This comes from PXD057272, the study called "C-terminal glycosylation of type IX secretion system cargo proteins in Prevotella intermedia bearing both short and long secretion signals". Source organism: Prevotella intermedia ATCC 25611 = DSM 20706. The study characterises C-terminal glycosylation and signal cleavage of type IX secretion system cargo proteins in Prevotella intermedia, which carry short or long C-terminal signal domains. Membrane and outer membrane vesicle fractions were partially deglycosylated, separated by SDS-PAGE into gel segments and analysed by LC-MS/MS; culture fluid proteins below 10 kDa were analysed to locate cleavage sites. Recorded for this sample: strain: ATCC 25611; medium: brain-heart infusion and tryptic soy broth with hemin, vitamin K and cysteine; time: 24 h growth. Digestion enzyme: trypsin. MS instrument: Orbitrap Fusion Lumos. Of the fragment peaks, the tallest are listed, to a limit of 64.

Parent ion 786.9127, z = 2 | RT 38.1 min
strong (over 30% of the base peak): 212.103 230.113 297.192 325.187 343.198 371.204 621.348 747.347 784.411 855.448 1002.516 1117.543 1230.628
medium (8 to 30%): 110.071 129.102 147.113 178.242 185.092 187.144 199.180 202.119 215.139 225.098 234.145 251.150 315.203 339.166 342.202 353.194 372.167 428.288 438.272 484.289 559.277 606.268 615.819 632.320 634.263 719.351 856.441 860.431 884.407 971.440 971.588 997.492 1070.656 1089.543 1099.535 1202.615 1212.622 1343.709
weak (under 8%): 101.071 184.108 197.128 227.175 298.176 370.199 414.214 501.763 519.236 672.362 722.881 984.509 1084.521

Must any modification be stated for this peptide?
No, nothing to report.

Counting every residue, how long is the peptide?
Residues: 14.

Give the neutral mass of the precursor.
1571.811 Da. Working: subtract the proton mass 1.00728 from the m/z, then multiply by 2.

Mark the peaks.
147.113 [y1 +K], 234.145 [y2 +S], 371.204 [y3 +H], 484.289 [y4 +I], 621.348 [y5 +H], 784.411 [y6 +Y], 855.448 [y7 +A], 1002.516 [y8 +F], 501.763 [y8(2+)], 1117.543 [y9 +D], 559.277 [y9(2+)], 1230.628 [y10 +L], 615.819 [y10(2+)], 1343.709 [y11 +L], 672.362 [y11(2+)], 722.881 [y12(2+) +T], 230.113 [b3 +GAT], 343.198 [b4 +L], 1089.543 [b10], 1202.615 [b11 +I], 129.102 [y1-H2O], 353.194 [y3-H2O], 984.509 [y8-H2O], 1099.535 [y9-H2O], 1212.622 [y10-H2O], 212.103 [b3-H2O], 325.187 [b4-H2O], 438.272 [b5-H2O], 101.071 [a2], 202.119 [a3], 315.203 [a4], 187.144 [int TL-CO], 197.128 [int TL-H2O], 199.180 [int LL-CO], 215.139 [int TL], 225.098 [int HS], 227.175 [int LL], 251.150 [int HI], 342.202 [int LLD], 372.167 [int AYH], 414.214 [int YHI], 519.236 [int FAYH], 110.071 [Imm-H]

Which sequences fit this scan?
GATLLDFAYHIHSK
Probability: 99%